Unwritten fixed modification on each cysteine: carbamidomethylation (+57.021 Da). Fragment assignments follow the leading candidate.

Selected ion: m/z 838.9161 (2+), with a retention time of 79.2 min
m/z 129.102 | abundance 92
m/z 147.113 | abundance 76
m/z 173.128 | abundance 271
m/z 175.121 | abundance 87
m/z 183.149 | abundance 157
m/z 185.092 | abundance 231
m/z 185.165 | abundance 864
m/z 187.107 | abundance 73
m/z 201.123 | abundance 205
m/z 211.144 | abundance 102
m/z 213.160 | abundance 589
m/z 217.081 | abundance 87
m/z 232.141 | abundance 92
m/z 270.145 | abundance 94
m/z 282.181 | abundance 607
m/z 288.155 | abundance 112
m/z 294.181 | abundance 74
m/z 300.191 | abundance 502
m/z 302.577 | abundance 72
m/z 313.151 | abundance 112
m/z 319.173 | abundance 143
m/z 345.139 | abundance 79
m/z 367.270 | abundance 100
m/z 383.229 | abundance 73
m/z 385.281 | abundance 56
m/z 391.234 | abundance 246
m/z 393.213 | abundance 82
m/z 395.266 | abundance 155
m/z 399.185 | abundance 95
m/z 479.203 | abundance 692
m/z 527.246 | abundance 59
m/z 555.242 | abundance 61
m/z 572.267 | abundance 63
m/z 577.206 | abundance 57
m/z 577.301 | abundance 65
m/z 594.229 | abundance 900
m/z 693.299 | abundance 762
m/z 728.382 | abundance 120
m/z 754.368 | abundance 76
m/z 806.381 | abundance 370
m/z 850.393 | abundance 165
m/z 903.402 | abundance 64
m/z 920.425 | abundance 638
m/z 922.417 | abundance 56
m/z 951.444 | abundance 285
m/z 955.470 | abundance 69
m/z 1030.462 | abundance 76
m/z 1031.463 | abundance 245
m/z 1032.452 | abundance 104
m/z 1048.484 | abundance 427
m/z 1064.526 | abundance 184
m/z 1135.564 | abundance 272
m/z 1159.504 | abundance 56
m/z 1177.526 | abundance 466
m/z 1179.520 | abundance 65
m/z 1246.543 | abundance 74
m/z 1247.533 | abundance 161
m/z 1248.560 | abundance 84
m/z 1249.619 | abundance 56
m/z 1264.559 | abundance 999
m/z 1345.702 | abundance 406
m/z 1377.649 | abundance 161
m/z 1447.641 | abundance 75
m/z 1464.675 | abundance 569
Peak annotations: 175.121 y1 +R; 232.141 y2 +G; 319.173 y3 +S; 479.203 y4 +C; 594.229 y5 +D; 693.299 y6 +V; 806.381 y7 +L; 920.425 y8 +N; 1048.484 y9 +Q; 1177.526 y10 +E; 1264.559 y11 +S; 1377.649 y12 +L; 1464.675 y13 +S; 213.160 b2 +LV; 300.191 b3 +S; 577.206 y5-NH3; 903.402 y8-NH3; 1031.463 y9-NH3; 1246.543 y11-H2O; 1247.533 y11-NH3; 1447.641 y13-NH3; 282.181 b3-H2O; 395.266 b4-H2O; 185.165 a2; 173.128 int(SL-CO); 187.107 int(VS); 201.123 int(SL); 217.081 int(SE); 270.145 int(SLS-H2O); 288.155 int(SLS); 345.139 int(SEQ)
Peptide candidates:
1. LVSLSEQNLVDCSGR | 99%
Backbone bonds with an ion: 13 of 14
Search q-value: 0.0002
Observed mass: 1675.818 Da
Probably mixed in: TTQPIALTGSEGEPFK (2+, m/z 838.43): 147.113 y1; 294.181 y2; 391.234 y3; 577.301 y5; 850.393 y8; 951.444 y9; 1064.526 y10; 1135.564 y11; 1345.702 y13

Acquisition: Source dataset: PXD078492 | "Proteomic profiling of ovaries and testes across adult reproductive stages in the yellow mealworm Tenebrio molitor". The sample under study is from Tenebrio molitor. Protein cleavage by trypsin. Acquisition details: instrument Q Exactive HF, fragmentation HCD.